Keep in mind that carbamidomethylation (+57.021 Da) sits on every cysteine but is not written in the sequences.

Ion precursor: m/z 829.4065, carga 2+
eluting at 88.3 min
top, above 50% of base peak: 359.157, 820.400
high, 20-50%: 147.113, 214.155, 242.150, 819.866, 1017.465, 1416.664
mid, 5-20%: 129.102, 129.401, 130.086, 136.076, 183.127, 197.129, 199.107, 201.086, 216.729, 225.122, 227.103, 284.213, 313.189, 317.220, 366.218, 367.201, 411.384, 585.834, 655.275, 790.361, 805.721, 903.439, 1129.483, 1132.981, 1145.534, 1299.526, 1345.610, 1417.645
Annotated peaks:
y(1)	147.113
y(3)	317.220
y(7)	790.361
y(8)	903.439
y(9)	1017.465
y(10)	1145.534
y(12)	1345.610
y(13)	1416.664
b(2)	242.150
b(3)	313.189
y(1)-H2O	129.102
y(1)-NH3	130.086
b(2)-NH3	225.122
b(4)-H2O	366.218
b(4)-NH3	367.201
a(2)	214.155
precursor-H2O^2+	820.400
int AE	201.086
Interpretation: QIAAEQNLDNDEGLK
Est. probability: 0.99
Mods: none; Calculated mass: 1656.7955 Da; Precursor error: +1.8 ppm; Share of listed intensity explained: 60%; Source protein: Programmed cell death 6-interacting protein (PDCD6IP, Q8WUM4); Position in protein: 133-147; Organism: Homo sapiens; Measured neutral mass: 1656.798 Da

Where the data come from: The origin of the sample is Homo sapiens. Experimental condition: material: colorectal tissue, microdissected cells (FFPE); clinical group: adenoma. Fragmentation = HCD.